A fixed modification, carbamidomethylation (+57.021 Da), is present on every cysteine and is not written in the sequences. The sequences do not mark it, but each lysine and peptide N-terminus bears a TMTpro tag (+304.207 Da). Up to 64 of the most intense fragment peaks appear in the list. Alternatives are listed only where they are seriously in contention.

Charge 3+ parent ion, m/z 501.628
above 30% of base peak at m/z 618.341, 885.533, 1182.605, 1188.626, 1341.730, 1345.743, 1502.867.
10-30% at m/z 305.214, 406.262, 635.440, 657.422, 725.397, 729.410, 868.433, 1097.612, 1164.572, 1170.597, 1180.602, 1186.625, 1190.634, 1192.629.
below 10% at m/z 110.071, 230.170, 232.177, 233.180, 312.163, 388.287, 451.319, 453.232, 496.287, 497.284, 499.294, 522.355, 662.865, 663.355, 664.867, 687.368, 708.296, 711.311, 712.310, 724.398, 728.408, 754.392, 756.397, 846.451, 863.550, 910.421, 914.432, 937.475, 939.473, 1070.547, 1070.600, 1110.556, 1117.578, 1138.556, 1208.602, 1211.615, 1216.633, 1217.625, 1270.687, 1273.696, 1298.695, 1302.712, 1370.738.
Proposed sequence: TPDIDLAK with a sodium ion in place of a proton (+21.982 Da) (unlocalised)
ID confidence: 90%
Protein match: Neural cell adhesion molecule 1 (Ncam1, A0A8I6ACD2)
Organism: Rattus norvegicus
Measured neutral mass: 1501.862 Da
Peak assignments: y1 +K at 451.319, y2 +A at 522.355, y3 +L at 635.440, y5 +ID(+21.98) at 885.533, y7 +PD at 1097.612, b1 +T at 406.262, b3 +PD at 618.341, b5 +ID(+21.98) at 868.433, p at 1502.867, cleaved tag at 305.214

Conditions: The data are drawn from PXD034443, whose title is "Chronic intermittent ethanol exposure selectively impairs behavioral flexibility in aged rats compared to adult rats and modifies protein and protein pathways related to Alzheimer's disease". This sample is of Rattus norvegicus origin. The sample: material: hippocampus; time: aged (70 weeks old at start); tmt mix: ethanol gavage and water gavage rats; fraction: 24. Digestion enzyme: trypsin. Acquired on Q Exactive HF.